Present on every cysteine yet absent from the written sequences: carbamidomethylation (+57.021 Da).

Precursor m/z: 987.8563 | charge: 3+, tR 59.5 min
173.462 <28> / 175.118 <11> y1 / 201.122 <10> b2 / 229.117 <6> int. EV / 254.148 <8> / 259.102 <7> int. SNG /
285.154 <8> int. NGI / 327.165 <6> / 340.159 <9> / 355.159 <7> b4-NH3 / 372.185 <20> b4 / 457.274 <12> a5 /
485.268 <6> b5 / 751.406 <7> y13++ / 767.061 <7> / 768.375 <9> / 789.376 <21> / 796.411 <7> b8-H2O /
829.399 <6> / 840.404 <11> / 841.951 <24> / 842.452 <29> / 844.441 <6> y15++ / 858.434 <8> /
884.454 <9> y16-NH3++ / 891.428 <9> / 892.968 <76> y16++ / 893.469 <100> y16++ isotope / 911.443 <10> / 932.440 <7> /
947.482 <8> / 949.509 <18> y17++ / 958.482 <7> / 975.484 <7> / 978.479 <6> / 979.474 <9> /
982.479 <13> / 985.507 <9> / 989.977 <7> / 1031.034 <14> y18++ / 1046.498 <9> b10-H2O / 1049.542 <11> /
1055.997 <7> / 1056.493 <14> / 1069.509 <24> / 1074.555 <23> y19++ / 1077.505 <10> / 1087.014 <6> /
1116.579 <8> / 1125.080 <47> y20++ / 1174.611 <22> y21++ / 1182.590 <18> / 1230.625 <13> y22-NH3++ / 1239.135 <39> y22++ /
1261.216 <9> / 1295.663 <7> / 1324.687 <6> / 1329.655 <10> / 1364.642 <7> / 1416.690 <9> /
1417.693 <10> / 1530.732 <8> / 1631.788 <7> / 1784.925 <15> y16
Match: LSNGIEVTSYIPGEGHNLQEHSVVLIR
Assignment confidence: 0.90
Molecular formula: C130H209N37O42 | Monoisotopic mass: 2960.5356 Da | Share of listed intensity explained: 53% | Neutral mass: 2960.547 Da | Residues whose order the peaks leave open: L1-S2, N3-G4, G13-E14, G15-I26

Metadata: Recorded for this sample: organism: mouse gut microbiome with Escherichia coli spike-in; material: feces peptides spiked with E. coli peptides; treatment: 13C-labeled E. coli peptide spike-in; dose: 50 atom% 13C. Digestion enzyme: trypsin. These are HCD spectra acquired on Orbitrap Fusion.